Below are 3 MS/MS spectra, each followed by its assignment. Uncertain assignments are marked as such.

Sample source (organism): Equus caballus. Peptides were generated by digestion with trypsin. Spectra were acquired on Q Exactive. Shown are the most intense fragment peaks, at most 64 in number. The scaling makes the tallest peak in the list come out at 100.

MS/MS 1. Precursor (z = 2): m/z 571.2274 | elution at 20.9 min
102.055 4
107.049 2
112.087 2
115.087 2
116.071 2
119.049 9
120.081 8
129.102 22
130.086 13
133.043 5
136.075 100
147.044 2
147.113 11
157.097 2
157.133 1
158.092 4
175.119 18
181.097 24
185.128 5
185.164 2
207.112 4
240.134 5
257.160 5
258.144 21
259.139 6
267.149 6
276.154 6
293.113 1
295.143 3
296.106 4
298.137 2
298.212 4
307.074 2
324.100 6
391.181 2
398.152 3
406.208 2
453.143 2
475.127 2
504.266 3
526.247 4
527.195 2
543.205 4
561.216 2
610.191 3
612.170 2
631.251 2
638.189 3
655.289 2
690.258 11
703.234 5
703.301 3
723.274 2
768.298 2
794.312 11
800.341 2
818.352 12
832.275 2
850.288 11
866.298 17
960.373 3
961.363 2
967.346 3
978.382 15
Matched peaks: y1 147.113, y2 276.154, y3 391.181, y4 504.266, y5 655.289, y6 818.352, y7 978.382, b2 324.100, b4 638.189, b6 866.298, y1-H2O 129.102, y1-NH3 130.086, y2-H2O 258.144, y6-H2O 800.341, y7-H2O 960.373, y7-NH3 961.363, a2 296.106, a4 610.191, C(cam)YE(na) internal 475.127, YE(na)LD internal 543.205, imm. E 102.055, imm. C(cam) 133.043, imm. Y 136.075
Leading candidate: YC(cam)YELDEK + a sodium ion in place of a proton (+21.982 Da) (site open) - good, 90%

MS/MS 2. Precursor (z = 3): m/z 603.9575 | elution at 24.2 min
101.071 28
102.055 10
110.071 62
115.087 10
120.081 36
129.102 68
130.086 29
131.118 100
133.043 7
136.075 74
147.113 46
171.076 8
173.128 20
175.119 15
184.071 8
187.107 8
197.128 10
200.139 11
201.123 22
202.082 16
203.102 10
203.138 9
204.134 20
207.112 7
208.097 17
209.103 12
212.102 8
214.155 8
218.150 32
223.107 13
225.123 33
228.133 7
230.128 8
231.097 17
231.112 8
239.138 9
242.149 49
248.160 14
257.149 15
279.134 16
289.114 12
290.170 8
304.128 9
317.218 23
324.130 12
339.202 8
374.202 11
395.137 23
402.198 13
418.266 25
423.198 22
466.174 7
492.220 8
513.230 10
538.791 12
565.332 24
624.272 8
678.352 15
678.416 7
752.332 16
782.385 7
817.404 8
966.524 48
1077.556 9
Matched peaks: y1 147.113, y2 204.134, y3 317.218, y7 782.385, b2 209.103, b3 324.130, b4 423.198, b4++ 212.102, b6 624.272, b7 752.332, y1-H2O 129.102, y1-NH3 130.086, y2-NH3 187.107, b5-H2O 492.220, b6-NH3++ 304.128, AIG internal 242.149, YAC(cam) internal 395.137, AC(cam)YA internal 466.174, imm. Q 101.071, imm. H 110.071, imm. C(cam) 133.043, imm. Y 136.075
Leading candidate: HADVSNQLYAC(cam)YAIGK - firm, 99%
Molecular formula: C79H120N22O25S

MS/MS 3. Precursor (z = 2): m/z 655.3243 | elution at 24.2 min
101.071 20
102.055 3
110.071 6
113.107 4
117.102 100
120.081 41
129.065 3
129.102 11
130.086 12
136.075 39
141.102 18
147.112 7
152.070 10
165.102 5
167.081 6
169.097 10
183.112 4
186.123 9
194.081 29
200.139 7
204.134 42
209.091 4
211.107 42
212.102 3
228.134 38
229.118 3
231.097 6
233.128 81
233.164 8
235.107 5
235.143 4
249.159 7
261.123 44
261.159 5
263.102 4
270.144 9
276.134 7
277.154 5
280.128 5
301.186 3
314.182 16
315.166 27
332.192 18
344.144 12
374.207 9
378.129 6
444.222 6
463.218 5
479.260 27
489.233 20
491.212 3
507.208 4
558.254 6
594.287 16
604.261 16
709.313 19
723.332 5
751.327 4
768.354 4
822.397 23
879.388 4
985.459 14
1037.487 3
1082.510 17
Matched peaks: nothing assigned
Leading candidate: unknown